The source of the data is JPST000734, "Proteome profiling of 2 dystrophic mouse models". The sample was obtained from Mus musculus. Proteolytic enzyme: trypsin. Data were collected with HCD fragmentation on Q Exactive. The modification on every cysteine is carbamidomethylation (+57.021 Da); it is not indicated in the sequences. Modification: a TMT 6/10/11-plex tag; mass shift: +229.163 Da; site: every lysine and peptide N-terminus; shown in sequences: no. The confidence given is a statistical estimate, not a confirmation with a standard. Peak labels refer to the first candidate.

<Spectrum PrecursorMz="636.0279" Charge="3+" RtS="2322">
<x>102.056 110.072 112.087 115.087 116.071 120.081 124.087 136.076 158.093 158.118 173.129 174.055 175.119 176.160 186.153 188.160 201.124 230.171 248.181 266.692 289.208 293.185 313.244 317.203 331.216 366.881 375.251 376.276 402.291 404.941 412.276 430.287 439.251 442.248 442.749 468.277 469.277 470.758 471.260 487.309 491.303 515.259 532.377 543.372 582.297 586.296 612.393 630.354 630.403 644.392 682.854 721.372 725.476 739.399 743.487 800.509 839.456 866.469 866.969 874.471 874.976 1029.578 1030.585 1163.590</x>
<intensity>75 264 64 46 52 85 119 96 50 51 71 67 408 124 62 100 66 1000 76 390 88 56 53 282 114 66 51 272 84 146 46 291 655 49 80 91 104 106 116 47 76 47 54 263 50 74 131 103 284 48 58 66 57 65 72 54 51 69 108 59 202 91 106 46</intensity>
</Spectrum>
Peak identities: {"imm E": 102.056, "imm R-NH3": 112.087, "y1-NH3": 158.093, "LS-CO internal": 173.129, "y1": 175.119, "LS internal": 201.124, "tag ion": 230.171, "y2++": 266.692, "a1": 289.208, "b1": 317.203, "y3++": 331.216, "a2": 402.291, "b2-H2O": 412.276, "b2": 430.287, "y5++": 439.251, "EK internal": 487.309, "y2": 532.377, "b3": 543.372, "y8++": 582.297, "b4-H2O": 612.393, "prec-NH3+++": 630.354, "b4": 630.403, "y3-NH3": 644.392, "b5-H2O": 725.476, "b5": 743.487, "b6": 800.509, "b8": 1029.578, "b8 M+1": 1030.585, "y8": 1163.590}
Suggested sequence: SLLSLGNDSEEKR (99%)
Calculated mass: 1905.0573 Da
Matched intensity: 61%
Bond coverage: 10 of 12
Organism: Mus musculus
Observed mass: 1905.062 Da
Order taken from the database: N7-D8, S9-E10